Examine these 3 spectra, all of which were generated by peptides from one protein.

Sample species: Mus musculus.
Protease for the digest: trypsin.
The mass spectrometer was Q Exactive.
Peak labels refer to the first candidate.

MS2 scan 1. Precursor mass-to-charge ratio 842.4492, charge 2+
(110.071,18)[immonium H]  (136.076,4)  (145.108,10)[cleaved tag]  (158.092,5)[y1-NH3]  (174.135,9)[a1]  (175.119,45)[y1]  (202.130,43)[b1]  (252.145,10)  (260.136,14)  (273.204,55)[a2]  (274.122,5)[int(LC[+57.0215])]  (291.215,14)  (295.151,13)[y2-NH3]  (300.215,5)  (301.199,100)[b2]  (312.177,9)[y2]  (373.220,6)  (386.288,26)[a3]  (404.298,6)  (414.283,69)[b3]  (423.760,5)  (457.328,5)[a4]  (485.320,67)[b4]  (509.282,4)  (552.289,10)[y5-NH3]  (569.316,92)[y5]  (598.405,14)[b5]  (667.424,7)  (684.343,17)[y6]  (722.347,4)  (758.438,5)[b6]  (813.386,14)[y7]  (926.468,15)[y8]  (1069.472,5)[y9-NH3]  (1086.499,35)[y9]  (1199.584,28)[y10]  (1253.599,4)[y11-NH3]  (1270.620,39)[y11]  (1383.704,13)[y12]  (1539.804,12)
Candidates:
1) [+144.1021]-GVIALC[+57.0215]IEDGSIHR, probability 99%

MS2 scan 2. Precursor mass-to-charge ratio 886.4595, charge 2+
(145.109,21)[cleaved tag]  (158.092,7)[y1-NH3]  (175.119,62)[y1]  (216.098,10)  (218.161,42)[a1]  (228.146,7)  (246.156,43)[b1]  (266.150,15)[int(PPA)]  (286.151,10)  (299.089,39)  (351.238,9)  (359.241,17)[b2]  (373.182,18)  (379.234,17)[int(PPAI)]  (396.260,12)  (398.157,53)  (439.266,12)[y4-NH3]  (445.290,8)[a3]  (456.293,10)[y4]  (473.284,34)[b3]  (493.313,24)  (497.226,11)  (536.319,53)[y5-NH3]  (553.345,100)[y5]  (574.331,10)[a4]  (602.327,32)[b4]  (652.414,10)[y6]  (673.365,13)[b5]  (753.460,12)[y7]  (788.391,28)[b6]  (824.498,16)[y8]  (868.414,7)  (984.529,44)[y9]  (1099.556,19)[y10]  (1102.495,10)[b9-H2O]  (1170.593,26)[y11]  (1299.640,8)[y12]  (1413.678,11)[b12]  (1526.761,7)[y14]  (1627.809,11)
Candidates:
1) [+144.1021]-TLNEADC[+57.0215]ATVPPAIR, probability 99%

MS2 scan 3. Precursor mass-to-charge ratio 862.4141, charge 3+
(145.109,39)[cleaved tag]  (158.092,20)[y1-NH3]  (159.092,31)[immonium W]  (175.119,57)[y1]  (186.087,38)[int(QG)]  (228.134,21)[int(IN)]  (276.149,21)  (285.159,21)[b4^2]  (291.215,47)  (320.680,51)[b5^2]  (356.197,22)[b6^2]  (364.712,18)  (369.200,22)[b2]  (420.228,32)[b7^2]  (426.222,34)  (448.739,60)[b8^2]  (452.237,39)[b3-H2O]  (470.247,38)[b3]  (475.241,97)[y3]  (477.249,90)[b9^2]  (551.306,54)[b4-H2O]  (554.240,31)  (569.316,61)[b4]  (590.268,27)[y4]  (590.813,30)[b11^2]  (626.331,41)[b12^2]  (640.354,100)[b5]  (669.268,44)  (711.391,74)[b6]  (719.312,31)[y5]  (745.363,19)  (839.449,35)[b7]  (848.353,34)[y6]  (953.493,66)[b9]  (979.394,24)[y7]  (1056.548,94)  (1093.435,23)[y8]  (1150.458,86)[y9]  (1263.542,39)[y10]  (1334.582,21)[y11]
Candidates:
1) [+144.1021]-SHTVAAQGGINAALGNMEEDNWR, probability 99%

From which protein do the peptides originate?
Succinate dehydrogenase [ubiquinone] flavoprotein subunit, mitochondrial (Sdha, Q8K2B3).

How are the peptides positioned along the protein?
SHTVAAQGGINAALGNMEEDNWR (98-120), GVIALCIEDGSIHR (233-246), TLNEADCATVPPAIR (648-662).

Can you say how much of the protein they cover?
Coverage: 52 of 664 residues, 8%.